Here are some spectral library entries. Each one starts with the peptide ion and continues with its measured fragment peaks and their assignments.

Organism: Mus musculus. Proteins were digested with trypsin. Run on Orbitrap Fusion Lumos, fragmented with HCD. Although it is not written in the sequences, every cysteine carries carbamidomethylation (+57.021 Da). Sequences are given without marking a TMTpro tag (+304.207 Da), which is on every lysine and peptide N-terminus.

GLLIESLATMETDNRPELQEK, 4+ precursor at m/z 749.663
[102.055, 58] <Imm-E>
[178.260, 138]
[181.061, 43]
[199.071, 82]
[205.100, 45]
[230.170, 70]
[243.134, 67] <int IE>
[294.706, 42]
[305.215, 57] <intact tag>
[312.155, 138]
[351.248, 166]
[388.289, 49]
[415.769, 197]
[450.280, 233]
[451.320, 120] <y1>
[459.285, 105]
[475.320, 204] <b2>
[506.822, 125]
[580.364, 82] <y2>
[588.405, 999] <b3>
[659.377, 392] <y8 2+>
[701.489, 474] <b4>
[708.426, 56] <y3>
[716.889, 117] <y9 2+>
[746.417, 47]
[767.414, 293] <y10 2+>
[822.929, 84] <y11-H2O 2+>
[830.532, 238] <b5>
[831.935, 419] <y11 2+>
[868.457, 50]
[897.456, 294] <y12 2+>
[899.553, 465] <b6-H2O>
[917.563, 303] <b6>
[938.970, 52] <y13-H2O 2+>
[947.980, 394] <y13 2+>
[974.492, 153] <y14-H2O 2+>
[983.498, 291] <y14 2+>
[1012.639, 47] <b7-H2O>
[1030.656, 45] <b7>
[1047.601, 97] <y6>
ID confidence: secure